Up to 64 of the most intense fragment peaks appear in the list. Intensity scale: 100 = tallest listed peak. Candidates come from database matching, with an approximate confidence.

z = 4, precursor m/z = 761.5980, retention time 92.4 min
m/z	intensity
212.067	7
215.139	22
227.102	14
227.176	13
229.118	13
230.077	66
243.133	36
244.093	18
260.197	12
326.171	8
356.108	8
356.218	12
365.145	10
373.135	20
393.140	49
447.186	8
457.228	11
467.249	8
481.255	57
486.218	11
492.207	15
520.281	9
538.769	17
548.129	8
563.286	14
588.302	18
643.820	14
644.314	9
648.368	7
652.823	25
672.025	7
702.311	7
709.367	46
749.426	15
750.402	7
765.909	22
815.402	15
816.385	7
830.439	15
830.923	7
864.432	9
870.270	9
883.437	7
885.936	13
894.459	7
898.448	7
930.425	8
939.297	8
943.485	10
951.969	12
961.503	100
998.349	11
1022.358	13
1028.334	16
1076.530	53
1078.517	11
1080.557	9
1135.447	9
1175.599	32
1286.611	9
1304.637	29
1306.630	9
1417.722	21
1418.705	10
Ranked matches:
  DNYVPEVSALDQEIIEVDPDTKEMLK with an iron(III) ion in place of three protons (+52.911 Da) (unlocalised) - 0.90
From protein: Small ribosomal subunit protein eS17 (Rps17, P63276)
Peak assignments: 260.197 [y2], 520.281 [y4], 648.368 [y5], 749.426 [y6], 961.503 [y8], 481.255 [y8^2+], 1076.530 [y9], 538.769 [y9^2+], 1175.599 [y10], 588.302 [y10^2+], 1304.637 [y11], 652.823 [y11^2+], 1417.722 [y12], 709.367 [y12^2+], 765.909 [y13^2+], 894.459 [y15^2+], 951.969 [y16^2+], 230.077 [b2], 393.140 [b3], 492.207 [b4], 943.485 [y8-H2O], 643.820 [y11-H2O^2+], 644.314 [y11-NH3^2+], 885.936 [y15-NH3^2+], 212.067 [b2-H2O], 939.297 [b8-H2O], 365.145 [a3], 215.139 [internal EI-CO], 227.176 [internal II], 229.118 [internal LD], 243.133 [internal EI], 244.093 [internal DQ], 356.218 [internal EII], 373.135 [internal DQE], 457.228 [internal IEVD], 486.218 [internal LDQE], 702.311 [internal PDTKEM]

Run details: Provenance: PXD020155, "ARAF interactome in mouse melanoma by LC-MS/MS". Sampled organism(s): Mus musculus. Experimental condition: strain: NRAS-mutated mouse melanoma cells; material: cultured melanoma cells; medium: HAM F-12 with 10% fetal bovine serum; extract: anti-ARAF immunoprecipitation, on-bead tryptic digest. Proteins were subjected to digestion with trypsin. Data were collected with HCD fragmentation on Q Exactive HF-X.